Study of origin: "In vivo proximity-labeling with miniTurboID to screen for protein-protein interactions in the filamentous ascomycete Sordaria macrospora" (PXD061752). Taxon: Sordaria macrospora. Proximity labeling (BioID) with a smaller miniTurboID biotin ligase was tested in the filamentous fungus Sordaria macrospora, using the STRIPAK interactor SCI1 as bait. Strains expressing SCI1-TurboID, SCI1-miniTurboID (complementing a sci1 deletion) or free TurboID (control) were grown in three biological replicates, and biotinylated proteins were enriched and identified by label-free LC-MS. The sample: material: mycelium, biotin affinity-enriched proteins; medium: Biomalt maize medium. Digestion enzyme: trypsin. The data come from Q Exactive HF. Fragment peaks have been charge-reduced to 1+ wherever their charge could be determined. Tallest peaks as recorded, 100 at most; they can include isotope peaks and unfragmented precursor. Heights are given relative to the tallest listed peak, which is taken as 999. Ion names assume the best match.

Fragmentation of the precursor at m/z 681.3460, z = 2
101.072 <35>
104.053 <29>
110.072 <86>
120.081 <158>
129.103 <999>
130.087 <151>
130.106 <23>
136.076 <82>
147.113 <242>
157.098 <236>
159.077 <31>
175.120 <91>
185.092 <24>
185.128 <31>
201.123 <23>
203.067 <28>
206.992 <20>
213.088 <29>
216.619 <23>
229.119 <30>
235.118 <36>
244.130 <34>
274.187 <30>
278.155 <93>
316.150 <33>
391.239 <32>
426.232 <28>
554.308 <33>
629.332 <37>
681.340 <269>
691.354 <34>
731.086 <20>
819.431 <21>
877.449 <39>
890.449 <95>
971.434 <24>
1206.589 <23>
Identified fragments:
imm(Q) 101.072
imm(M) 104.053
imm(H) 110.072
a2 129.103
y1-NH3 130.087
a2 isotope 130.106
imm(Y) 136.076
y1 147.113
b2 157.098
internal-LA 185.128
internal-DL-CO 201.123
internal-SD 203.067
internal-DL 229.119
b3 244.130
y2 278.155
internal-SDL 316.150
y3 391.239
y4 554.308
y5 691.354
y6 819.431
y7 890.449
Assignment: GVSDLAQHYLMK
Probability: 99%
Could also be: n/a
Modifications: none | Cleavages seen: 9 of 11 | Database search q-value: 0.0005 | Source protein: T-complex protein 1 subunit gamma (SMACR_02519, A0A8S8ZL63) | Protein positions: 295-306 | Neutral mass: 1360.677 Da | Stretches of unproven order: G1-V2, D4-L5